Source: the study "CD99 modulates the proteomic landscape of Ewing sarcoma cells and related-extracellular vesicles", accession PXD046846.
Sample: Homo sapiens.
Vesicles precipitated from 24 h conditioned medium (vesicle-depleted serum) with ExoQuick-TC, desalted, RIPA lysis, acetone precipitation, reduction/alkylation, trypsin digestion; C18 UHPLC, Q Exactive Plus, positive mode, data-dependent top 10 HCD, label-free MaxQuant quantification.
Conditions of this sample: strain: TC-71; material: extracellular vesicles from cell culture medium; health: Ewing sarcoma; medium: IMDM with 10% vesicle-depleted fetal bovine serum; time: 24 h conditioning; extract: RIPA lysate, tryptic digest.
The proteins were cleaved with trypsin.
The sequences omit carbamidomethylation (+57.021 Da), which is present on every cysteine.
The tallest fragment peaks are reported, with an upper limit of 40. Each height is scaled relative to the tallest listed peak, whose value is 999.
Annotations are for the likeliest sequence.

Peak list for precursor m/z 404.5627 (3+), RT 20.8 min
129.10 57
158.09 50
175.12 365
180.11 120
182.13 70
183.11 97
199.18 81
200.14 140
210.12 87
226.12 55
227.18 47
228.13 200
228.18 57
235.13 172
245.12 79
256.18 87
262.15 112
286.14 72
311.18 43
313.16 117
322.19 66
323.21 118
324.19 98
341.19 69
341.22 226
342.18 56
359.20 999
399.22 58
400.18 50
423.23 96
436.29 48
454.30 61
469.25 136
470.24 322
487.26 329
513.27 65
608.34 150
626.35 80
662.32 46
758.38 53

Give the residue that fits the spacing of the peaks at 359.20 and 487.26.
The peaks are 128.06 apart, matching glutamine (Q) with residue mass 128.06.

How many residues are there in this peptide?
The peptide is 11 residues long.

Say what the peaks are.
y1-NH3+ = 158.09 | y1+ = 175.12 | y3++ = 180.11 | internal-LL-CO = 199.18 | a2+ = 200.14 | b2-H2O+ = 210.12 | internal-QP = 226.12 | internal-LL = 227.18 | b2+ = 228.13 | y4-H2O++ = 235.13 | y2-NH3+ = 245.12 | y2+ = 262.15 | internal-LN[Deamidated]G = 286.14 | b3-H2O+ = 323.21 | b3-NH3+ = 324.19 | y3-H2O+ = 341.19 | b3+ = 341.22 | y3-NH3+ = 342.18 | y3+ = 359.20 | internal-LLN[Deamidated]G = 399.22 | internal-N[Deamidated]GVQ = 400.18 | b4-H2O+ = 436.29 | b4+ = 454.30 | y4-H2O+ = 469.25 | y4-NH3+ = 470.24 | y4+ = 487.26 | b6-H2O+ = 608.34 | b6+ = 626.35 | y7+ = 758.38

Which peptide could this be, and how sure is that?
{"QVLLN[Deamidated]GVQPSR": 0.95}

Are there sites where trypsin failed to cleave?
None were missed.